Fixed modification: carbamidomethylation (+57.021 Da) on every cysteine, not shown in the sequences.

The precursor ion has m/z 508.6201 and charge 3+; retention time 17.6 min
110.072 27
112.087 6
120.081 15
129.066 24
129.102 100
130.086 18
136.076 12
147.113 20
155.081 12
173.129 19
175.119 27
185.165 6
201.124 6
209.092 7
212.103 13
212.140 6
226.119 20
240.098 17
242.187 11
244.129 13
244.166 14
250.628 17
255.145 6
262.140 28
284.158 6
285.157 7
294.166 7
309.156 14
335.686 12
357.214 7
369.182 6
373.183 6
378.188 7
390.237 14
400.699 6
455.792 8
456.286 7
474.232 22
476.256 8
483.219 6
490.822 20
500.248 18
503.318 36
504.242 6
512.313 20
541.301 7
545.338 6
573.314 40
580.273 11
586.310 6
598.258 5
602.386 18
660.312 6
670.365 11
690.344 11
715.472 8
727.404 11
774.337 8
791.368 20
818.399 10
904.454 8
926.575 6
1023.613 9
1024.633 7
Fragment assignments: 129.10 = y1-H2O, 130.09 = y1-NH3, 147.11 = y1, 240.10 = b2-H2O, 244.13 = y2-H2O, 262.14 = y2, 309.16 = internal PPN, 357.21 = internal LKD, 390.24 = y3, 483.22 = b4-H2O, 503.32 = y4, 512.31 = y9²⁺, 580.27 = b5-H2O, 602.39 = y5, 715.47 = y6, 791.37 = b7-H2O, 904.45 = b8-H2O, 926.58 = y8, 1023.61 = y9
Rank 1: EQDKPPNLVLKDK (confident, 99%)
Mods: none
Elemental formula: C67H114N18O22
Monoisotopic mass: 1522.8355 Da
Precursor error: +1.9 ppm
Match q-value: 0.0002
Source protein: Peptidyl-prolyl cis-trans isomerase-like 4 (PPIL4, Q8WUA2)
Position in protein: 342-354
Taxon: Homo sapiens
Measured neutral mass: 1522.838 Da
Residues the ladder does not order: E1-K4, P6-N7

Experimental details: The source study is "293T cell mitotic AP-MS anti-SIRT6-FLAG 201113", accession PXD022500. The sample was sourced from Homo sapiens. Recorded for this sample: strain: HEK293T; material: cells; treatment: paclitaxel (mitotic arrest); time: mitosis; medium: DMEM with 10% fetal bovine serum; extract: anti-FLAG immunoprecipitation, in-gel digest. For digestion, trypsin was used. Spectra were recorded on Q Exactive HF using HCD fragmentation.